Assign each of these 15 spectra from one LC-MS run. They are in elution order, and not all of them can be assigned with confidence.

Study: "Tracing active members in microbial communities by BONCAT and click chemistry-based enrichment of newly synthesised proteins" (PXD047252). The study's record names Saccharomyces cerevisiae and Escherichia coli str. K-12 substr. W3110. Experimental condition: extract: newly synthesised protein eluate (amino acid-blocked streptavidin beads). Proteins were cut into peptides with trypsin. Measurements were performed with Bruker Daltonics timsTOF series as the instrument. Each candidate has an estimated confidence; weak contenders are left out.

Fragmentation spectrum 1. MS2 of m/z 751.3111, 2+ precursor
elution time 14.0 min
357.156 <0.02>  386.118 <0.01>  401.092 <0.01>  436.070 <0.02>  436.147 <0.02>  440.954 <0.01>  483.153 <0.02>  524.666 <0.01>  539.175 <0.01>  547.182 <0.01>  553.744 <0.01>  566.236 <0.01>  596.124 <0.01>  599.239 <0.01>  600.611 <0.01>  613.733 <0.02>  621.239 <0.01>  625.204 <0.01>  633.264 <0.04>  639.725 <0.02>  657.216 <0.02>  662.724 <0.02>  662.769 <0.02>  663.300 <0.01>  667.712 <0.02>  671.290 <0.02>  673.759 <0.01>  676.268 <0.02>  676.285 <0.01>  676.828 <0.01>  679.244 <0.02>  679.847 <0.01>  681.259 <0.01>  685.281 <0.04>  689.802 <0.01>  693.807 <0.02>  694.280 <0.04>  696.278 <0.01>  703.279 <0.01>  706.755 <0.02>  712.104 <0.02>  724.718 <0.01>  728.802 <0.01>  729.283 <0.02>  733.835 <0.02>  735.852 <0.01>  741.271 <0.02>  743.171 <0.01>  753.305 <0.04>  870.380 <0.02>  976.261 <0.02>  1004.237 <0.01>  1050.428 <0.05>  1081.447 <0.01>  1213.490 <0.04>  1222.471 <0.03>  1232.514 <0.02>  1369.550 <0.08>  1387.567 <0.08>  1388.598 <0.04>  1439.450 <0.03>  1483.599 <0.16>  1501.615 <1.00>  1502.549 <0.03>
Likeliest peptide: unidentified

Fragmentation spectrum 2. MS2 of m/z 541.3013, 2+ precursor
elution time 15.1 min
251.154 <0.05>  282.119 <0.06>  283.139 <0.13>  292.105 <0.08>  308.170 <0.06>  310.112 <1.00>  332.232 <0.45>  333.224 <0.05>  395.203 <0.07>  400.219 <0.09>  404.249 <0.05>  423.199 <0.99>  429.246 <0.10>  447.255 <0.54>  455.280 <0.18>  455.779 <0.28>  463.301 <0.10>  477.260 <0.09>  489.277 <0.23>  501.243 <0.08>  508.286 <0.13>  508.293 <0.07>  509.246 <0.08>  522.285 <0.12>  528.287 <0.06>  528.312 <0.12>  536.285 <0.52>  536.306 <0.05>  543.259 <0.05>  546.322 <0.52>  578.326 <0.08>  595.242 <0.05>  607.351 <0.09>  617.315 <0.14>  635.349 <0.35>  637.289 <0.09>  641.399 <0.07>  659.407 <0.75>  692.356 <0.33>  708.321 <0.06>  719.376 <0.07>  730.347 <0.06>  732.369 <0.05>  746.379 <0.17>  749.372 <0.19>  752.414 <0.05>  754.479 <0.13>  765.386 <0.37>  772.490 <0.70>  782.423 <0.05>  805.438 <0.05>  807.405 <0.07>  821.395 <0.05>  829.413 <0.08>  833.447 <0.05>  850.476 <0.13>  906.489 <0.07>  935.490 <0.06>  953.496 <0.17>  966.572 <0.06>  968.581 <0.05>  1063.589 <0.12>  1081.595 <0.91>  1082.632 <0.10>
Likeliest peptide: unidentified

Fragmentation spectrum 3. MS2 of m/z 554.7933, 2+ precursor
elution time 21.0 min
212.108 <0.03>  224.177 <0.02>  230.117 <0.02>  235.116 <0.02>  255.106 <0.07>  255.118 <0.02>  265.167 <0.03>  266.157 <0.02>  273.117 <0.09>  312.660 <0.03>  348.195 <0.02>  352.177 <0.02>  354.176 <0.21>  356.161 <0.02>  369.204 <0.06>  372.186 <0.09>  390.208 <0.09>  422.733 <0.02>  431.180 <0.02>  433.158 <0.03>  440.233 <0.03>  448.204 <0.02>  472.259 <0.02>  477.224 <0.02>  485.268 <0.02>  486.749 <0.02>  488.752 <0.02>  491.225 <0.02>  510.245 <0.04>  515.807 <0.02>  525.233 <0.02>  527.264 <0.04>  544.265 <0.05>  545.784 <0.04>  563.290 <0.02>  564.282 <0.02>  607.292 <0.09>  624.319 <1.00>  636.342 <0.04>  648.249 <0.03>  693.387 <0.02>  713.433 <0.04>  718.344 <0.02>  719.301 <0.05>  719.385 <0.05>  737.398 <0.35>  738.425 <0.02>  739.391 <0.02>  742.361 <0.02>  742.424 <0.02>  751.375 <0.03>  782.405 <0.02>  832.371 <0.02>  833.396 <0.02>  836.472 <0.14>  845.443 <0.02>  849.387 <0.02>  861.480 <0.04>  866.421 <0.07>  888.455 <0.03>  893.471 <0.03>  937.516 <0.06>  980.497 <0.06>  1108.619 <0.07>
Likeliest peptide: GSQVIKAM(ox)MK
Estimated probability: 25%
Other contenders: GSQVIKAMM(ox)K (15%)
The fragments leave the site open.
Assigned peaks for the first candidate:
212.108 <0.03>[?]  224.177 <0.02>[?]  230.117 <0.02>[?]  235.116 <0.02>[?]  255.106 <0.07>[b3-18]  255.118 <0.02>[?]  265.167 <0.03>[?]  266.157 <0.02>[?]  273.117 <0.09>[b3]  312.660 <0.03>[y5^2]  348.195 <0.02>[?]  352.177 <0.02>[?]  354.176 <0.21>[b4-18]  356.161 <0.02>[?]  369.204 <0.06>[y6^2]  372.186 <0.09>[b4]  390.208 <0.09>[?]  422.733 <0.02>[?]  431.180 <0.02>[?]  433.158 <0.03>[?]  440.233 <0.03>[?]  448.204 <0.02>[?]  472.259 <0.02>[?]  477.224 <0.02>[?]  485.268 <0.02>[b5]  486.749 <0.02>[?]  488.752 <0.02>[?]  491.225 <0.02>[?]  510.245 <0.04>[?]  515.807 <0.02>[?]  525.233 <0.02>[?]  527.264 <0.04>[?]  544.265 <0.05>[?]  545.784 <0.04>[precursor-18^2]  563.290 <0.02>[?]  564.282 <0.02>[?]  607.292 <0.09>[y5-17]  624.319 <1.00>[y5]  636.342 <0.04>[?]  648.249 <0.03>[?]  693.387 <0.02>[?]  713.433 <0.04>[?]  718.344 <0.02>[?]  719.301 <0.05>[?]  719.385 <0.05>[?]  737.398 <0.35>[y6]  738.425 <0.02>[?]  739.391 <0.02>[?]  742.361 <0.02>[?]  742.424 <0.02>[?]  751.375 <0.03>[?]  782.405 <0.02>[?]  832.371 <0.02>[?]  833.396 <0.02>[?]  836.472 <0.14>[y7]  845.443 <0.02>[?]  849.387 <0.02>[?]  861.480 <0.04>[?]  866.421 <0.07>[?]  888.455 <0.03>[?]  893.471 <0.03>[?]  937.516 <0.06>[?]  980.497 <0.06>[?]  1108.619 <0.07>[?]

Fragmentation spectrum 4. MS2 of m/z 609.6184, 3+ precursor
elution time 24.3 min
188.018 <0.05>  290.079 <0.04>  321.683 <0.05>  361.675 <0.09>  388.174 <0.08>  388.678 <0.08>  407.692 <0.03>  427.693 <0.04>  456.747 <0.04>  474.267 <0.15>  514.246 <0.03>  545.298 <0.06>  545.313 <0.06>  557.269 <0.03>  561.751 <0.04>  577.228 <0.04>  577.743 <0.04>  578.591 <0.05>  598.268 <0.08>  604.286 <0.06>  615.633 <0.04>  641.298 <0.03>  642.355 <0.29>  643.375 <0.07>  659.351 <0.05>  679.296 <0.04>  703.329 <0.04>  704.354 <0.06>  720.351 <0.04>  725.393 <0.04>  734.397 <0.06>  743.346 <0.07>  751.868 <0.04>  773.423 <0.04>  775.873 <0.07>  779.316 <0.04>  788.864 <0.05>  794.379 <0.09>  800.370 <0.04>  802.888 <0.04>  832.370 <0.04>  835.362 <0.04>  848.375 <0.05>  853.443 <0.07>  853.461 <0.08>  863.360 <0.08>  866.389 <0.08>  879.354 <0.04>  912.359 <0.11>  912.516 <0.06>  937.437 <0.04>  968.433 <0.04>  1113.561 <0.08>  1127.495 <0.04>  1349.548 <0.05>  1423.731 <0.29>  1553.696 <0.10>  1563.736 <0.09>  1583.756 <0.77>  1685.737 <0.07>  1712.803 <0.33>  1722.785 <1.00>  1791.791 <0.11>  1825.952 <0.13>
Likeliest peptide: unassigned

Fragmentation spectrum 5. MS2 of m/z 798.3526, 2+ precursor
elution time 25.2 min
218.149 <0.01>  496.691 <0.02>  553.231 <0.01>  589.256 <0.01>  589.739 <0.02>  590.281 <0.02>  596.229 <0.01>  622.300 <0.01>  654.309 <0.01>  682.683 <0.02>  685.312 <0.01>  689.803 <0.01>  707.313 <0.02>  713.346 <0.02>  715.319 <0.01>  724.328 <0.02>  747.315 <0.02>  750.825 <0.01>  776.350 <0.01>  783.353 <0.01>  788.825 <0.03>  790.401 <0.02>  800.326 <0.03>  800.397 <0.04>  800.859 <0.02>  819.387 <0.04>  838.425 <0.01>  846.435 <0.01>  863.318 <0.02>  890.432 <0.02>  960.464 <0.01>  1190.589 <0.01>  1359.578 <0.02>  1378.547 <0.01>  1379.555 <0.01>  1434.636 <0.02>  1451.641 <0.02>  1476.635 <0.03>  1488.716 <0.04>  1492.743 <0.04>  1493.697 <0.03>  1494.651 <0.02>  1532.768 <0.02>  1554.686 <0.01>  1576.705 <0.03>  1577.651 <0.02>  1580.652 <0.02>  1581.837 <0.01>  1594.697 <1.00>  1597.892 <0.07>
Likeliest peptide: none found

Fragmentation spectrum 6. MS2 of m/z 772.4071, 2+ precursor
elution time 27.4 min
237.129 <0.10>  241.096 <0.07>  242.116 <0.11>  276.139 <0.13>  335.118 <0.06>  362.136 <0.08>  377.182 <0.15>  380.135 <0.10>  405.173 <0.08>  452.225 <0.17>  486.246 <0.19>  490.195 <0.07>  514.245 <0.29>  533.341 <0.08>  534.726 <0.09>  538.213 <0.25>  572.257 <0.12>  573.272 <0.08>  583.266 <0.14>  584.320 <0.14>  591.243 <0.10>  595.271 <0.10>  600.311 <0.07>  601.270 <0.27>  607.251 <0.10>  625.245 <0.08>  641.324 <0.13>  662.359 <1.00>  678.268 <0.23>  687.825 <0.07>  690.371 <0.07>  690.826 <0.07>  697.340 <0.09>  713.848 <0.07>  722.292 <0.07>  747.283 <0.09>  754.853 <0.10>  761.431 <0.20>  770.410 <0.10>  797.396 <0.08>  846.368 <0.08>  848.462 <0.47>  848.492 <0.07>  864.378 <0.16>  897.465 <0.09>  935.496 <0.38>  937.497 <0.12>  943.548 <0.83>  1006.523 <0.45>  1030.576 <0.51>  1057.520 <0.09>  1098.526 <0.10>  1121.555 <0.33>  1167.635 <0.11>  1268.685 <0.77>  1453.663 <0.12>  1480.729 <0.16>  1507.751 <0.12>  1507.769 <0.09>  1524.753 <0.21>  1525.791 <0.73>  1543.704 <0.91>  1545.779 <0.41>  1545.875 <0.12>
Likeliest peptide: unassigned

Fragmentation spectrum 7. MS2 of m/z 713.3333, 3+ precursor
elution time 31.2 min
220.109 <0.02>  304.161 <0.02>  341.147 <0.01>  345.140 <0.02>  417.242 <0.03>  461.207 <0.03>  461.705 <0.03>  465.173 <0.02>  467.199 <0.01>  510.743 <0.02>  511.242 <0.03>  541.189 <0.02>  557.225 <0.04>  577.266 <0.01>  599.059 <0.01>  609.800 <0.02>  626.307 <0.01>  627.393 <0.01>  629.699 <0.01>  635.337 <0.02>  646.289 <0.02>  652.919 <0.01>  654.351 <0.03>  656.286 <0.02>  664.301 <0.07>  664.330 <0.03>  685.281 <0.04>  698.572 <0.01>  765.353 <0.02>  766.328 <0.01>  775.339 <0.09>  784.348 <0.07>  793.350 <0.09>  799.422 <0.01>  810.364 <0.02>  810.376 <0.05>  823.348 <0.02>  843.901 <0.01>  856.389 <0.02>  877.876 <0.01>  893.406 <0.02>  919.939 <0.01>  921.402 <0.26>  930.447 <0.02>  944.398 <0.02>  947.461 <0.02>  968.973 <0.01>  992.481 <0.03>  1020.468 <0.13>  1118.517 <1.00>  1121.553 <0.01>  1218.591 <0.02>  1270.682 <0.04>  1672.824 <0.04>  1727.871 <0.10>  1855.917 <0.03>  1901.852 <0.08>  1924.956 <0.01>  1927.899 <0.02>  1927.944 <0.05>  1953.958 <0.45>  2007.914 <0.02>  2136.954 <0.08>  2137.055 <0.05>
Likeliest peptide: no confident match

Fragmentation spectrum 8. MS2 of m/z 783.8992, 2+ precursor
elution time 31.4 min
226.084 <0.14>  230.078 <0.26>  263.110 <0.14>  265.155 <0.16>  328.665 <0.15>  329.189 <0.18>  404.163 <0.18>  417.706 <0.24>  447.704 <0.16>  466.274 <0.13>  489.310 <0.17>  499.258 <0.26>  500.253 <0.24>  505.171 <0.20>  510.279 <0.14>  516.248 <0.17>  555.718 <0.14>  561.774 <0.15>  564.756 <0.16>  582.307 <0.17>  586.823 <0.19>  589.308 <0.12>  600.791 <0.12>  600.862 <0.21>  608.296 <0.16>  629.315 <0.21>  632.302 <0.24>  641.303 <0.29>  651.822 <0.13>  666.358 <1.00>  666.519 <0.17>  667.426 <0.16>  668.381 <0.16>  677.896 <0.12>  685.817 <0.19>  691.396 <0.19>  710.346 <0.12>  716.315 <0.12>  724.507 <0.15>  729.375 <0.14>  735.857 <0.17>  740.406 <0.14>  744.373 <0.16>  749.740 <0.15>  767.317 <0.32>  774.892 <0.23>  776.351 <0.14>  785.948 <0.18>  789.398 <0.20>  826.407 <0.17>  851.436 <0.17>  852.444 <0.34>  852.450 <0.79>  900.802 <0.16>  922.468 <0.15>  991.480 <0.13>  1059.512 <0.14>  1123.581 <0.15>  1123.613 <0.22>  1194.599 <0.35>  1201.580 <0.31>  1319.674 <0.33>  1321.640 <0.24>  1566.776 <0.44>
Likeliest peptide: none found

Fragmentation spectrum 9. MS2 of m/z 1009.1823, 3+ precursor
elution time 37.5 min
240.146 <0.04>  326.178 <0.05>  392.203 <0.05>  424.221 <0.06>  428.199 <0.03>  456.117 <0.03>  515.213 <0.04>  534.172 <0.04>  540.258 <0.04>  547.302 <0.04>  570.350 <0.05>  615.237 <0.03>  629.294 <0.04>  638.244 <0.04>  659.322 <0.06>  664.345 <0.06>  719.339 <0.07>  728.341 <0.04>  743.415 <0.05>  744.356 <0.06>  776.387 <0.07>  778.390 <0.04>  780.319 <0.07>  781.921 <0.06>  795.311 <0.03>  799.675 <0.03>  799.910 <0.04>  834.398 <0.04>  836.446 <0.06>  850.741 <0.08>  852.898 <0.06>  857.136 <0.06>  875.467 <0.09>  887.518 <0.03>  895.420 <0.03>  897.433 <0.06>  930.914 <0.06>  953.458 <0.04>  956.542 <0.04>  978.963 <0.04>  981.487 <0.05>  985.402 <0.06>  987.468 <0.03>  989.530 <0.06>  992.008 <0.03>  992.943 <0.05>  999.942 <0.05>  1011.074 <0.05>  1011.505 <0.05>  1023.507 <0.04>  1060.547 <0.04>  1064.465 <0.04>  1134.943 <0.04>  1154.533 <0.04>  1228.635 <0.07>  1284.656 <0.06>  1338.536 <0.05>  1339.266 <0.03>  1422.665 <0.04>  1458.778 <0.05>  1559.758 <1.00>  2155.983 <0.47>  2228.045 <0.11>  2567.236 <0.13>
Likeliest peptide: unknown

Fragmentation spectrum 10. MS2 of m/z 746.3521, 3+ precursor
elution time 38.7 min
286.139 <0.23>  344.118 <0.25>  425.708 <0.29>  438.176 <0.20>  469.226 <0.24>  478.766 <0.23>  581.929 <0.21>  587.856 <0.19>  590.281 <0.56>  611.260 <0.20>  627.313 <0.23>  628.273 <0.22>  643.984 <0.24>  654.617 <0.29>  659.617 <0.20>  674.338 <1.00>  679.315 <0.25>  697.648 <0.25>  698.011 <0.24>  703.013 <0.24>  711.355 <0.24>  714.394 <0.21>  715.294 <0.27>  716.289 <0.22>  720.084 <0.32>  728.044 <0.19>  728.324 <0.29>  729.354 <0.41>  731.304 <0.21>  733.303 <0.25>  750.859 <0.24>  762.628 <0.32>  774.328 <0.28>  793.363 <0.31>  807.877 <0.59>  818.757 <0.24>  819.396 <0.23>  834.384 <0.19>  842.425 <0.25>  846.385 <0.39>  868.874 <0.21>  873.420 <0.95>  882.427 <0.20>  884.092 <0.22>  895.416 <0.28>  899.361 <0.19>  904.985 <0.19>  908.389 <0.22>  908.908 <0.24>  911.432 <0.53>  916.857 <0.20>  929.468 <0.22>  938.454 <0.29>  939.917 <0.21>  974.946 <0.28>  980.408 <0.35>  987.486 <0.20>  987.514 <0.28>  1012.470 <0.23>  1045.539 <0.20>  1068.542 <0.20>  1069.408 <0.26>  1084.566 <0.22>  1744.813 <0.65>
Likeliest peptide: no confident match

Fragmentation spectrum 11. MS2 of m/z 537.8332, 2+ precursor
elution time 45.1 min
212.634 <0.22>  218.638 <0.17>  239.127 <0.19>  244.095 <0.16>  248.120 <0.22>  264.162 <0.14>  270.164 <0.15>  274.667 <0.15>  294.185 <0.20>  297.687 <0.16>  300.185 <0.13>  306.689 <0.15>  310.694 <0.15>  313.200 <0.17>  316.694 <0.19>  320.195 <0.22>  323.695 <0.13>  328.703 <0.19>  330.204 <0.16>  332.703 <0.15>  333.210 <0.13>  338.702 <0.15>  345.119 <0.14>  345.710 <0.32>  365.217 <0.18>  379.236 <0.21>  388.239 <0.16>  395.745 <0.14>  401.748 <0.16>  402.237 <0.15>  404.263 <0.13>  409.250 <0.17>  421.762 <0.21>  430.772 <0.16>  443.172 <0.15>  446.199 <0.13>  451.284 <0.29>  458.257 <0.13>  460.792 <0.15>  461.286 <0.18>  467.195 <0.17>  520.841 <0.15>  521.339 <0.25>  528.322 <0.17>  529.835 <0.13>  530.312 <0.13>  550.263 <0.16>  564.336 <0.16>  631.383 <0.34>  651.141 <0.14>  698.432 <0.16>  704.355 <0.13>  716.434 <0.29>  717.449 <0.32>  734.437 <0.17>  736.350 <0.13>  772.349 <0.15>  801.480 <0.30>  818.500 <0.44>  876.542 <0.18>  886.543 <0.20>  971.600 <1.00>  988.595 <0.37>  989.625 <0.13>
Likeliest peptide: not identified

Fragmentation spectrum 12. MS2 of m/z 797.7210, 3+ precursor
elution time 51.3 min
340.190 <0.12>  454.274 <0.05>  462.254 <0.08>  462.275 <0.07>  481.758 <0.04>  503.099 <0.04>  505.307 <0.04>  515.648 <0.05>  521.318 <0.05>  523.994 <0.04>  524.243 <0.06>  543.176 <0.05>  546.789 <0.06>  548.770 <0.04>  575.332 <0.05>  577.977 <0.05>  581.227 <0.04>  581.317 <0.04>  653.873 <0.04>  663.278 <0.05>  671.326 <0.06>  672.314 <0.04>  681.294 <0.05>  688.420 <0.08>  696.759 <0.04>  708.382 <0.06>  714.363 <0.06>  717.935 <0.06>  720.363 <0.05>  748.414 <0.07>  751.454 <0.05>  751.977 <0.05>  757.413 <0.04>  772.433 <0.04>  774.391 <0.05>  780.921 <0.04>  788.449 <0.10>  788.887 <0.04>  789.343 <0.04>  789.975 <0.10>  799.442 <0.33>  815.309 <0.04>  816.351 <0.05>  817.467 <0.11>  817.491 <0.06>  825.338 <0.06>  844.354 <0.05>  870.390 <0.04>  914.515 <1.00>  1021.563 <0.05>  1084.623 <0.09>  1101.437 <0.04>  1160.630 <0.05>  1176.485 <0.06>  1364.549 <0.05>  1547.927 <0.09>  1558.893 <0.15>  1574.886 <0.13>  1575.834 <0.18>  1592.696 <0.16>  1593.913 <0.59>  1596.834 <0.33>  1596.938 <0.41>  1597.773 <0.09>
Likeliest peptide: VSGGSYEYFEGMGLPELISEVK
Estimated probability: 90%
Molecular formula: C108H163N23O36S
Calculated mass: 2390.1352 Da
From protein: Dipeptide-binding protein (dppA, P23847)
Assigned peaks:
340.190 <0.12>[?]  454.274 <0.05>[?]  462.254 <0.08>[y4]  462.275 <0.07>[?]  481.758 <0.04>[?]  503.099 <0.04>[?]  505.307 <0.04>[y9-18^2]  515.648 <0.05>[?]  521.318 <0.05>[?]  523.994 <0.04>[?]  524.243 <0.06>[?]  543.176 <0.05>[?]  546.789 <0.06>[?]  548.770 <0.04>[?]  575.332 <0.05>[y5]  577.977 <0.05>[?]  581.227 <0.04>[?]  581.317 <0.04>[?]  653.873 <0.04>[?]  663.278 <0.05>[?]  671.326 <0.06>[?]  672.314 <0.04>[?]  681.294 <0.05>[?]  688.420 <0.08>[y6]  696.759 <0.04>[?]  708.382 <0.06>[?]  714.363 <0.06>[?]  717.935 <0.06>[?]  720.363 <0.05>[?]  748.414 <0.07>[?]  751.454 <0.05>[?]  751.977 <0.05>[?]  757.413 <0.04>[?]  772.433 <0.04>[?]  774.391 <0.05>[?]  780.921 <0.04>[?]  788.449 <0.10>[?]  788.887 <0.04>[?]  789.343 <0.04>[?]  789.975 <0.10>[?]  799.442 <0.33>[y7-18]  815.309 <0.04>[?]  816.351 <0.05>[?]  817.467 <0.11>[y7]  817.491 <0.06>[?]  825.338 <0.06>[b8-18]  844.354 <0.05>[?]  870.390 <0.04>[?]  914.515 <1.00>[y8]  1021.563 <0.05>[?]  1084.623 <0.09>[y10]  1101.437 <0.04>[b10-18]  1160.630 <0.05>[?]  1176.485 <0.06>[b11]  1364.549 <0.05>[b13]  1547.927 <0.09>[?]  1558.893 <0.15>[?]  1574.886 <0.13>[?]  1575.834 <0.18>[?]  1592.696 <0.16>[?]  1593.913 <0.59>[?]  1596.834 <0.33>[?]  1596.938 <0.41>[?]  1597.773 <0.09>[?]

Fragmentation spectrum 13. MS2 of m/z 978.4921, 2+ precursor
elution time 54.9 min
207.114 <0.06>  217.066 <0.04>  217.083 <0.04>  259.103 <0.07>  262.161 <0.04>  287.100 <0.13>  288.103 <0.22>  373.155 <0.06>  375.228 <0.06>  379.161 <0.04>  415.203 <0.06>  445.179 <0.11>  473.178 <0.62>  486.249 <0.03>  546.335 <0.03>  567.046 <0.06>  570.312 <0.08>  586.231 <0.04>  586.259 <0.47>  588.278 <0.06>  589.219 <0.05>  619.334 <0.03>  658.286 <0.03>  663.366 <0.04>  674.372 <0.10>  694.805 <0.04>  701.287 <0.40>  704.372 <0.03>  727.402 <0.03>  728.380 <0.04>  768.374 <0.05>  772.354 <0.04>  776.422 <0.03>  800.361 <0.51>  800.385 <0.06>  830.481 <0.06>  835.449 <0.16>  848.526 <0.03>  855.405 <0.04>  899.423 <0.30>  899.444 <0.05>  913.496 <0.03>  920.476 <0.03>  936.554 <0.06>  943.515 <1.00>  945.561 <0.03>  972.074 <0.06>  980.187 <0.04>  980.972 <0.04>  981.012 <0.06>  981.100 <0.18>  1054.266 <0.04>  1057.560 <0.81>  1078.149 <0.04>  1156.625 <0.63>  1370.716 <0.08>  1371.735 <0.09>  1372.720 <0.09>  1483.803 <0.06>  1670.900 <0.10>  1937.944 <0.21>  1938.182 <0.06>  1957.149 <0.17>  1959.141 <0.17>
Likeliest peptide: unknown

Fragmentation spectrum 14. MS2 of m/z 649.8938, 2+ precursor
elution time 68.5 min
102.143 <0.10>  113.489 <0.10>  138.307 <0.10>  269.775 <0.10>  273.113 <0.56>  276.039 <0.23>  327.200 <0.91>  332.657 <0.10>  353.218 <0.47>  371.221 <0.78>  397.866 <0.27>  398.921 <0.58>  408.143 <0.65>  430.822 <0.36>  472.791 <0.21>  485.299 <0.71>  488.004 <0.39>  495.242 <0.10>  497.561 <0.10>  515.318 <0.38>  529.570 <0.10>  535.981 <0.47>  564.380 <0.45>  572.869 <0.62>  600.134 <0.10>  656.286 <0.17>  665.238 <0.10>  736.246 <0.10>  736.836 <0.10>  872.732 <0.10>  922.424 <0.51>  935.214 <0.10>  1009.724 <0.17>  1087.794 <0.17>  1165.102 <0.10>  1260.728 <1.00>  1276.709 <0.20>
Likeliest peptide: none found

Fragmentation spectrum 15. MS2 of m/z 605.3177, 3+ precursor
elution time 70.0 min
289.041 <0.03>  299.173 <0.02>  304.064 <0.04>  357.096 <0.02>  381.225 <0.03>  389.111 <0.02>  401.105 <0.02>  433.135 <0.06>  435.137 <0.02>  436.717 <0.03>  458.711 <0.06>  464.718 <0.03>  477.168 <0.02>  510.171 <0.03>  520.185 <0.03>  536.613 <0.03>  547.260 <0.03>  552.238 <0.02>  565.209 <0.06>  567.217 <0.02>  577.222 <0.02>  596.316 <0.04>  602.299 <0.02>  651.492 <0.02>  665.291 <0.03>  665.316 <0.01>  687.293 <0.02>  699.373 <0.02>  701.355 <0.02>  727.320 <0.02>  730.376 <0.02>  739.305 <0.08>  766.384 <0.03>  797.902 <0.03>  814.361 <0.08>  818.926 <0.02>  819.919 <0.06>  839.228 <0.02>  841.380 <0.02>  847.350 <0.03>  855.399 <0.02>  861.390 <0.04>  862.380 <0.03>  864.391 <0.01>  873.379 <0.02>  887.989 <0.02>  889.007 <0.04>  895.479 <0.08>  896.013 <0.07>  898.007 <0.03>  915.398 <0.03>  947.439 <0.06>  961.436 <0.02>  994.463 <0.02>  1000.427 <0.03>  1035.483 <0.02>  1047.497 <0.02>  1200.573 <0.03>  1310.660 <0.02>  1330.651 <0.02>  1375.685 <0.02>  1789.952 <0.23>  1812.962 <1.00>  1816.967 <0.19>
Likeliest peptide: no reliable match